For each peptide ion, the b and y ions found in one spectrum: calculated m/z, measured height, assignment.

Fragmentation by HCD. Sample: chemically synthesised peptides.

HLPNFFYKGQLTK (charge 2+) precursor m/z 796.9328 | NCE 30
147.113	1	y1
248.160	4	y2
251.150	100	b2
546.325	5	y5
609.314	1	b5
623.335	2	y10 2+
671.861	18	y11 2+
674.420	6	y6
728.403	6	y12 2+
837.483	5	y7
919.446	3	b7
984.551	5	y8
1131.620	3	y9
1342.715	66	y11
1455.799	1	y12

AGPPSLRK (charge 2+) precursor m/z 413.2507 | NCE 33
129.066	4	b2
147.113	6	y1
226.119	3	b3
300.695	16	y5 2+
349.221	47	y6 2+
377.732	9	y7 2+
416.298	2	y3
503.330	11	y4
600.383	100	y5
697.436	9	y6
754.457	3	y7

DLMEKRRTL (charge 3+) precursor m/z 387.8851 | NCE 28
229.118	3	b2
337.227	10	y5 2+
401.748	11	y6 2+
467.269	100	y7 2+
523.811	9	y8 2+

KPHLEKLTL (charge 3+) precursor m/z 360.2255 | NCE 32
132.102	99	y1
226.155	38	b2
233.150	88	y2
302.189	33	y5 2+
303.174	5	b5 2+
346.234	5	y3
363.214	23	b3
427.261	100	y7 2+
474.329	28	y4
475.787	33	y8 2+
476.298	29	b4
603.371	70	y5
605.341	64	b5
733.436	8	b6
853.514	12	y7

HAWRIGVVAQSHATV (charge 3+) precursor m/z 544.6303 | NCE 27
110.071	90	H immonium
209.103	59	b2
219.134	38	y2
276.146	7	b4 2+
290.171	10	y3
361.198	7	b6 2+
410.732	24	b7 2+
427.230	14	y4
460.267	31	b8 2+
495.785	17	b9 2+
514.262	7	y5
559.815	38	b10 2+
603.331	100	b11 2+
619.354	3	y12 2+
642.321	7	y6
671.860	48	b12 2+
707.379	38	b13 2+
712.394	59	y13 2+
713.358	17	y7
747.912	62	y14 2+
757.902	3	b14 2+
812.426	7	y8
820.458	7	b7
1205.654	7	b11